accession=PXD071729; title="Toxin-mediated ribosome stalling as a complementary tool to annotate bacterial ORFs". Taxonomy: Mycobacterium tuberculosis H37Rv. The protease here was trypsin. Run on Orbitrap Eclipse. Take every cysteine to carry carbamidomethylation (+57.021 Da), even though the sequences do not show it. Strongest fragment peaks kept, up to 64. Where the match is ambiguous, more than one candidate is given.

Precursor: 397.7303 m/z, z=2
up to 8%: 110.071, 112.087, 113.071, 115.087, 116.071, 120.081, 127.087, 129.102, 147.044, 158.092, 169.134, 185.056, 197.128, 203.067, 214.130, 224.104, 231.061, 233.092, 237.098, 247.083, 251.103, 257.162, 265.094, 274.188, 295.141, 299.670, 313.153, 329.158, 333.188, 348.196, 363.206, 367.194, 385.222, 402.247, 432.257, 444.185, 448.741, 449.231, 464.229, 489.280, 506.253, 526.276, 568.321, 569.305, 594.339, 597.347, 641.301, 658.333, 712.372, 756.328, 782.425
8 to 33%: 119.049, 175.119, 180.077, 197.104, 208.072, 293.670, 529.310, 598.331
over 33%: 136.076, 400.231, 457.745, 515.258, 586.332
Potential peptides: {"VPPSAPAR": "leaning, 80%"}
Neutral mass: 793.446 Da
What each peak is: y1 at 175.119, y6 at 598.331, y6 2+ at 299.670, y7 2+ at 348.196, b2 at 197.128, y1-NH3 at 158.092, b4-H2O at 363.206, a2 at 169.134, immonium R-NH3 at 112.087